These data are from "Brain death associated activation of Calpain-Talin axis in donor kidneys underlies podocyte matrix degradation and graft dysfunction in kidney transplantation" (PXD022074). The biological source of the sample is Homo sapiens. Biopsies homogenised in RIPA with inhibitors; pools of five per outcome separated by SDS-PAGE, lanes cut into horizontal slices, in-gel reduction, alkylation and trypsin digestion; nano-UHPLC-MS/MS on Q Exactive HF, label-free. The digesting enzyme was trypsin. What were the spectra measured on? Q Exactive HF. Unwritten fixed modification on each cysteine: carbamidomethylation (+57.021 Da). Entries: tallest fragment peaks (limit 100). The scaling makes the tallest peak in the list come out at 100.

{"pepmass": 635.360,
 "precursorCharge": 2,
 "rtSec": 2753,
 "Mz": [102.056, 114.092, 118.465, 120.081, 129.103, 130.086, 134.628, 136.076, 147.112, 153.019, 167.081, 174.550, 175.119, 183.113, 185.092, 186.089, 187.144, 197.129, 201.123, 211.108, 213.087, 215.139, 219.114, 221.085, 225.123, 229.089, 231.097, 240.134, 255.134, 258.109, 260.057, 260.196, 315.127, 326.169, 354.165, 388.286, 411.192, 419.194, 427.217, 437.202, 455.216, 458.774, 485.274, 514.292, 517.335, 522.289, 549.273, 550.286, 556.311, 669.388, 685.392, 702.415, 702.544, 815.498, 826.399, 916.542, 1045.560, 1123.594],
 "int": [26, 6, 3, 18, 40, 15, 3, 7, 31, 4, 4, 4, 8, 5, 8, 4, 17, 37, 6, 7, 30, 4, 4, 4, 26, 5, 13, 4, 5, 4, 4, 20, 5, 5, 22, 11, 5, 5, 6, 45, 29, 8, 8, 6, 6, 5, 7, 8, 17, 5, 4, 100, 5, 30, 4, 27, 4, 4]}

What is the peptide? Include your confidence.
[Gln->pyro-Glu]-QLETLGQEKLK
Estimated confidence: 0.90

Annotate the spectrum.
702.415 y(6), 437.202 b(4)-H2O, 129.103 y(1)-H2O, 197.129 a(2), 147.112 y(1), 815.498 y(7), 213.087 internal-ET-H2O, 455.216 b(4), 916.542 y(8), 225.123 b(2), 102.056 E immonium, 354.165 b(3), 260.196 y(2), 187.144 internal-TL-CO, 130.086 y(1)-NH3, 231.097 internal-ET, 388.286 y(3), 458.774 y(8)²⁺, 550.286 b(5)-H2O, 427.217 a(4), 514.292 y(9)-H2O²⁺, 517.335 y(4), 315.127 internal-GQE, 326.169 a(3), 186.089 internal-GQ, 215.139 internal-TL, 685.392 y(6)-NH3, 1123.594 b(10), 258.109 internal-QE

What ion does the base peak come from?
m/z: 702.415 | Ion: y(6) | Description: the last 6 residues (GQEKLK), charge 1+

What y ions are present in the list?
y1, y2, y3, y4, y6, y7 and y8.

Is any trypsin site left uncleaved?
The peptide has 1, after K9.